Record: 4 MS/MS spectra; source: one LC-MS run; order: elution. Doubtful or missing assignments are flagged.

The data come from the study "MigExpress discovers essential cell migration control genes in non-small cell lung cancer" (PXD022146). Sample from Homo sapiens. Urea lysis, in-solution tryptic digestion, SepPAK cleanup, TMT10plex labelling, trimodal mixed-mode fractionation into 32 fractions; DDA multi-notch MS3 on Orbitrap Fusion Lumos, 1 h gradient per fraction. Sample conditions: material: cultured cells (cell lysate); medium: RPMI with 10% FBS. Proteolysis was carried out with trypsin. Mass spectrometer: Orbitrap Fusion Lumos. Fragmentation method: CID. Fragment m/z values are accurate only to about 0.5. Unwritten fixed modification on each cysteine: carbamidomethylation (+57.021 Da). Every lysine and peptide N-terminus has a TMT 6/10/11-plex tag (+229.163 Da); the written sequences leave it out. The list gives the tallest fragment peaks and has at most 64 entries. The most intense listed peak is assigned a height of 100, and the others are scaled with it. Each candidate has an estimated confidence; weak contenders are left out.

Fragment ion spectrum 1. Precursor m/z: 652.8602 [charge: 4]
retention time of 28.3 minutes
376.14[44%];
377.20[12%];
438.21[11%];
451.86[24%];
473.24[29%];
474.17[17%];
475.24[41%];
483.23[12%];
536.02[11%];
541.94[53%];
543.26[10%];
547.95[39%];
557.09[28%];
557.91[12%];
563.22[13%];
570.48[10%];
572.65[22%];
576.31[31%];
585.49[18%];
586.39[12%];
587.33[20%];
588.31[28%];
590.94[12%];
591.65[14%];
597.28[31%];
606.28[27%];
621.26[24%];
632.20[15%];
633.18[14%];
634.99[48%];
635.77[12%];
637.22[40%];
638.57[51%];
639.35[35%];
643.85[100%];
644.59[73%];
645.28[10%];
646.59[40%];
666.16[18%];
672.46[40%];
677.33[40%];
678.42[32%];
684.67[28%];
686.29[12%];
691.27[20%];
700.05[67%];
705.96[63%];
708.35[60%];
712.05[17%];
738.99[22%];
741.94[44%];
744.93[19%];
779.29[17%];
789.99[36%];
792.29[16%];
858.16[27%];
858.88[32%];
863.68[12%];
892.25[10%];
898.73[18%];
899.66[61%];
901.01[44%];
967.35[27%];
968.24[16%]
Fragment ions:
y1 +K 376.14
y2 +V 475.24
y3 +T 576.31
y4 +T 677.33
y5 +D 792.29
y8^2+ +YHT 597.28
y11^3+ +YRE 547.95
b9^2+ 643.85
b10^2+ +E 708.35
b11^2+ +Y 789.99
b12^2+ +H 858.88
y1 iso1 377.20
Best hit: TPPLITDYREYHTDTTVK
Match confidence: near certain
Intensity explained: 26% | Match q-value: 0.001 | Taxon: Homo sapiens

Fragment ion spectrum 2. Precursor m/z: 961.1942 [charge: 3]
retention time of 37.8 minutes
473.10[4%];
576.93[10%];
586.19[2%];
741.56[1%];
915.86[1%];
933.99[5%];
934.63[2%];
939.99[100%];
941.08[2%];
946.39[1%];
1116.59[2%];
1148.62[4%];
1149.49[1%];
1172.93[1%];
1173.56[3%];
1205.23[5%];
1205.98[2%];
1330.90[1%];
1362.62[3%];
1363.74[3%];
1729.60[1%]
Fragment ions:
y8^2+ 576.93
y15^2+ 933.99
y19^2+ 1148.62
y20^2+ +L 1205.23
b2 +QD 473.10
b3 +L 586.19
b14 1729.60
Best hit: QDLPNAM[Oxidation]NAAEITDKLGLHSLR
Match confidence: toss-up

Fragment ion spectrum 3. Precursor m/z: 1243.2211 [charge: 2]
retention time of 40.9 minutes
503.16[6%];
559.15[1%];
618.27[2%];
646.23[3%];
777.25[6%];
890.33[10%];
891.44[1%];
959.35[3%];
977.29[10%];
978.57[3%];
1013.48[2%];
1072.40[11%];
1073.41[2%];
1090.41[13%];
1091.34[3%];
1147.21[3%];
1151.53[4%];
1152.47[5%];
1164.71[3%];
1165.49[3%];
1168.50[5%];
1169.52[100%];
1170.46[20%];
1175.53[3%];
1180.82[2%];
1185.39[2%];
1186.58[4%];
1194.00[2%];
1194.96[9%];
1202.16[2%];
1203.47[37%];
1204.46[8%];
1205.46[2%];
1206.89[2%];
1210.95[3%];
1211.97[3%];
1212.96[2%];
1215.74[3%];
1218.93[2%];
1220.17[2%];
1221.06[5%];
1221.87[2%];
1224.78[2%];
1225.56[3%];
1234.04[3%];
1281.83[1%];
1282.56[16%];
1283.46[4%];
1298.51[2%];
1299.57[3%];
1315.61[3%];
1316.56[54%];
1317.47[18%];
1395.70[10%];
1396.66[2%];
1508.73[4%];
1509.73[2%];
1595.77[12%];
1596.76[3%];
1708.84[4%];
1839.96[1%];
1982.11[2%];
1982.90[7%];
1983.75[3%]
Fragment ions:
y4 503.16
y8 1169.52
y9 +I 1282.56
y10 +I 1395.70
y11 +L 1508.73
y12 +S 1595.77
y13 +I 1708.84
b4 559.15
b5 +S 646.23
b6 +M 777.25
b7 +I 890.33
b8 +S 977.29
b9 +L 1090.41
b10 +I 1203.47
b11 +I 1316.56
b15 1982.90
y8-H2O 1151.53
y8-NH3 1152.47
b8-H2O 959.35
b10-H2O 1185.39
b10-NH3 1186.58
b11-H2O 1298.51
b11-NH3 1299.57
a10 1175.53
y7 or b9-H2O 1072.40
precursor-H2O^2+ 1234.04
b7 iso1 891.44
b9 iso1 1091.34
y8 iso1 1170.46
b10 iso1 1204.46
y9 iso1 1283.46
b11 iso1 1317.47
y11 iso1 1509.73
y12 iso1 1596.76
b15 iso1 1983.75
Best hit: GNGTSMISLIIPPKDQISR
Match confidence: near certain
Intensity explained: 83% | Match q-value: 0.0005 | Taxon: Homo sapiens

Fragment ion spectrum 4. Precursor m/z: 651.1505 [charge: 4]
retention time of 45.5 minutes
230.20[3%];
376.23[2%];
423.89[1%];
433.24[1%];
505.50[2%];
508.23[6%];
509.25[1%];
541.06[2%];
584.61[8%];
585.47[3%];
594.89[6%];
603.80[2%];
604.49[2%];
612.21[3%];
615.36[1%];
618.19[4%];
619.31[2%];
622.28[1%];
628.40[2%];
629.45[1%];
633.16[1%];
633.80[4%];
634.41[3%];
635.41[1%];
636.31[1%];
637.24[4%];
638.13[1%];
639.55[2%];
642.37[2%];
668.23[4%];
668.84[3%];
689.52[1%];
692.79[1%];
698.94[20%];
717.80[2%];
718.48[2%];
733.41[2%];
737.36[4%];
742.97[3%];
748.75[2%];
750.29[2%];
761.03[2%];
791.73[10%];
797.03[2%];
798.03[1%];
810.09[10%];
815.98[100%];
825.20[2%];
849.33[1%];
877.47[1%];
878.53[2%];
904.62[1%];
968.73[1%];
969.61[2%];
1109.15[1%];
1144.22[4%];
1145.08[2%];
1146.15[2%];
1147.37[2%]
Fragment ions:
y1 +K 376.23
y4^2+ +YIK 505.50
y5^2+ +A 541.06
y6^2+ +S 584.61
y7^2+ +V 633.80
y10^3+ +VKE 618.19
b2 +YD 508.23
b3 +E 637.24
b6^2+ +IVK 603.80
b7^2+ +E 668.23
b2 iso1 509.25
b3 iso1 638.13
Best hit: YDEIVKEVSAYIKK
Match confidence: near certain
Intensity explained: 16% | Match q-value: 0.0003 | Taxon: Homo sapiens